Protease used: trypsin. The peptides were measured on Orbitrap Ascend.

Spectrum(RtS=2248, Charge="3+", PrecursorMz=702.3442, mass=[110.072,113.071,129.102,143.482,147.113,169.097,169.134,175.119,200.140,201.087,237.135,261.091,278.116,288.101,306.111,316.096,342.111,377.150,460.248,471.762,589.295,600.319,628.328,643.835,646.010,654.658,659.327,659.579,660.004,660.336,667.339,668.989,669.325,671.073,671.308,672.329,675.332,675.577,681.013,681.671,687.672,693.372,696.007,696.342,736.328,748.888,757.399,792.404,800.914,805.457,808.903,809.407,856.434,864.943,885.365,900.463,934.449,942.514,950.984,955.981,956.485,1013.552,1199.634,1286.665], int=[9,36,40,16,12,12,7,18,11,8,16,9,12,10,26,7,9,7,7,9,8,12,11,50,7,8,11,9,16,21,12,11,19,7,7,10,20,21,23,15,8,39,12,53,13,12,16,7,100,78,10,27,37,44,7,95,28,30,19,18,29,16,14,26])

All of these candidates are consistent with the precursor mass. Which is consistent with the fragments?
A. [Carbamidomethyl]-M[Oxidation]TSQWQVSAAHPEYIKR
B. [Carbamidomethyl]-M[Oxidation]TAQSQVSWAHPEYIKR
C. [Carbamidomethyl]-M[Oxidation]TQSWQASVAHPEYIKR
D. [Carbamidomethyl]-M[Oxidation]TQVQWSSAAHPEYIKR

The answer is [Carbamidomethyl]-M[Oxidation]TAQSQVSWAHPEYIKR, option B. Per candidate, the matched b and y ions number 8 for A, 17 for B, 10 for C and 8 for D.

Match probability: 0.90
Assignments:
110.072  imm H
175.119  y1
200.140  y3-NH3++
278.116  a2
288.101  b2-H2O
306.111  b2
377.150  b3
471.762  y7++
600.319  y9++
643.835  y10++
681.013  p-CH4SO+++
693.372  y11++
696.342  p-H2O+++
748.888  y12-NH3++
757.399  y12++
792.404  y13-NH3++
800.914  y13++
805.457  y6
856.434  y14-NH3++
864.943  y14++
900.463  y15++
942.514  y7
950.984  y16++
1013.552  y8
1199.634  y9
1286.665  y10